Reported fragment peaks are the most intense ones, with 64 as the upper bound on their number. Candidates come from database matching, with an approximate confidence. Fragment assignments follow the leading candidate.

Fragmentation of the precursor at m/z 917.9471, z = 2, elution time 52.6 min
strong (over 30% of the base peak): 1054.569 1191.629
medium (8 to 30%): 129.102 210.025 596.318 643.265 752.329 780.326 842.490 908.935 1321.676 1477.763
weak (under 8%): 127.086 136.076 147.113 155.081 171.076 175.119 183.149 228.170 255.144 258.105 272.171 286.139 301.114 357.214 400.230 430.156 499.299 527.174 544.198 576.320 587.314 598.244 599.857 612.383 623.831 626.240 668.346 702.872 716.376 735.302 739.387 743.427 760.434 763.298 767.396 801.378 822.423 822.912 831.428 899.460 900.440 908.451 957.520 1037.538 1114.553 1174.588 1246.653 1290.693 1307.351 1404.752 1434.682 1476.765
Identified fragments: 175.12: y1 +R, 272.17: y2 +P, 400.23: y3 +Q, 499.30: y4 +V, 612.38: y5 +L, 743.43: y6 +M, 842.49: y7 +V, 957.52: y8 +D, 1054.57: y9 +P, 1191.63: y10 +H, 596.32: y10++, 1290.69: y11 +V, 1404.75: y12 +N, 702.87: y12++, 767.40: y13++ +E, 831.43: y14++ +Q, 301.11: b3 +GDQ, 430.16: b4 +E, 544.20: b5 +N, 643.27: b6 +V, 780.33: b7 +H, 1434.68: b13, 255.14: y2-NH3, 1037.54: y9-NH3, 587.31: y10-H2O++, 822.42: y14-H2O++, 822.91: y14-NH3++, 527.17: b5-NH3, 626.24: b6-NH3, 763.30: b7-NH3, 752.33: a7, 908.45: precursor-H2O++, 908.94: precursor-NH3++
Peptide call: GDQENVHPDVMLVQPR selected as M+1 - highly likely
Mods: none
Formula: C77H124N24O26S
Matched intensity: 66%
Bond coverage: 14 of 15

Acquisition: Organism of origin: Homo sapiens. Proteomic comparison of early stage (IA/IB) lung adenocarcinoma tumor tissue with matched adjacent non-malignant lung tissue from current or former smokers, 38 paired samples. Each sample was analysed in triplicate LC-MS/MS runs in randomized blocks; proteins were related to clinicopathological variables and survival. Recorded for this sample: material: lung tissue; clinical group: lung adenocarcinoma tumor; method: nanoLC-MS/MS, Q Exactive Plus, data-dependent, label-free. Proteins were cut into peptides with trypsin. Fragment ions were generated by HCD.